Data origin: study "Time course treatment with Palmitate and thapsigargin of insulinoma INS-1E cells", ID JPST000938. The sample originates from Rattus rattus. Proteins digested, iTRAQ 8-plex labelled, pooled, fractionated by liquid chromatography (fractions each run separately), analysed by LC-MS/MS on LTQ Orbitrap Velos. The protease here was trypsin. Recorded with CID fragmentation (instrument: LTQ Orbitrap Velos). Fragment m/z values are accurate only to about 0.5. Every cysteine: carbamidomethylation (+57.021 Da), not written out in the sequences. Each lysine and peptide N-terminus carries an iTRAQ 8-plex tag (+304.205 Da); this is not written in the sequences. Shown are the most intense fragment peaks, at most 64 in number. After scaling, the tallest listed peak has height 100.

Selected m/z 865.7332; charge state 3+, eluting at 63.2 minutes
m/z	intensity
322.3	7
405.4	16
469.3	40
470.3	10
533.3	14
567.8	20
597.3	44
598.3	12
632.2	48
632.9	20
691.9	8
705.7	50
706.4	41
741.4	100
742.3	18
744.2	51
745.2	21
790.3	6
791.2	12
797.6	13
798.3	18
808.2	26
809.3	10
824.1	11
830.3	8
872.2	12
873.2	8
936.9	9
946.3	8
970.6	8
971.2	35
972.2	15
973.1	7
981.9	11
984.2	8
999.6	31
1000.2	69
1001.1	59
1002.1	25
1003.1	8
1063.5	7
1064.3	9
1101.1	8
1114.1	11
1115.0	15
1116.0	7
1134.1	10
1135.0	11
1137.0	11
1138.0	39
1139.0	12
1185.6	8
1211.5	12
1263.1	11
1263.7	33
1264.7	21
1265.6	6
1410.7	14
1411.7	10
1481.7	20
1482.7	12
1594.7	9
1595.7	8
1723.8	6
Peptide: M[Oxidation]ENEFYEFALEQFQFM[Oxidation]R
How sure: firm, 99%
Could also be: nothing close
Calculated mass: 2594.1765 Da | Bonds covered: 12 of 16 | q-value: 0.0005 | Protein match: Heparan sulfate 2-O-sulfotransferase 1 (Hs2st1, G3V7N0) | Location: 312-328 | Order not fixed by the main ion series: M1-F5
Assigned peaks:
mz,ion
322.3,y2
469.3,y3
470.3,y3 M+1
567.8,b6²⁺
597.3,y4
598.3,y4 M+1
705.7,b8²⁺
741.4,b9²⁺
744.2,y5
745.2,y5 M+1
798.3,b10²⁺
872.2,y6
873.2,y6 M+1
971.2,b5
972.2,b5 M+1
1000.2,b13²⁺
1063.5,y16-H2O²⁺
1064.3,b14²⁺
1185.6,y9
1211.5,b16²⁺
1263.7,b7
1264.7,b7 M+1
1410.7,b8
1411.7,b8 M+1
1481.7,b9
1482.7,b9 M+1
1594.7,b10
1595.7,b10 M+1
1723.8,b11